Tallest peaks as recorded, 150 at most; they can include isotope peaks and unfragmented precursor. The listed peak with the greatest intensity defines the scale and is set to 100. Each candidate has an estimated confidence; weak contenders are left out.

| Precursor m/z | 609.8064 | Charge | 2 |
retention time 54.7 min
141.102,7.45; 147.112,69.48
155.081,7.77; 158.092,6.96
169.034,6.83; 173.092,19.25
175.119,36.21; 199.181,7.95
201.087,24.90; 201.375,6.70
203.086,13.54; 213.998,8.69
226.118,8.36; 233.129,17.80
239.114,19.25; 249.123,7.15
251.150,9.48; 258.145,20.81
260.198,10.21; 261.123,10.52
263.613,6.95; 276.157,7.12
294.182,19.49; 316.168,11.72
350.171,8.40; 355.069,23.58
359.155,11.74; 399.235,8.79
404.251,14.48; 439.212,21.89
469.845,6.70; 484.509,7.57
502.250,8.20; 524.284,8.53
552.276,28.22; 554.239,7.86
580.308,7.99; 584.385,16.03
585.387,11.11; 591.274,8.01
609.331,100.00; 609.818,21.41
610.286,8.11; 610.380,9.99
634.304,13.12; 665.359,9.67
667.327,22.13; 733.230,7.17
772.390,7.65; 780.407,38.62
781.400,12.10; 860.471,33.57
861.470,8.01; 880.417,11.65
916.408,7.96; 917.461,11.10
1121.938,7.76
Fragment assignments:
mz,ion
147.112,y1
173.092,a2
201.087,b2
258.145,y2-H2O
276.157,y2
439.212,y3
524.284,a5
552.276,b5
554.239,y4
665.359,b6
667.327,y5
780.407,y6
917.461,y7
Likeliest peptide: AETHLIDYEK
Est. probability: 0.99
Runners-up: none
Error: +4.5 ppm; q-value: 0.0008; Species: Rattus norvegicus; Observed mass: 1217.598 Da; Residues the ladder does not order: A1-E2

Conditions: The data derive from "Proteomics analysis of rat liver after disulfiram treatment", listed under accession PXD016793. The sample analysed here came from Rattus norvegicus. The sample: strain: Sprague-Dawley; material: liver; treatment: disulfiram; dose: 100 mg/kg body weight; medium: standard diet; time: 12 weeks. The protease here was trypsin. Instrument = Q Exactive; fragmentation = HCD.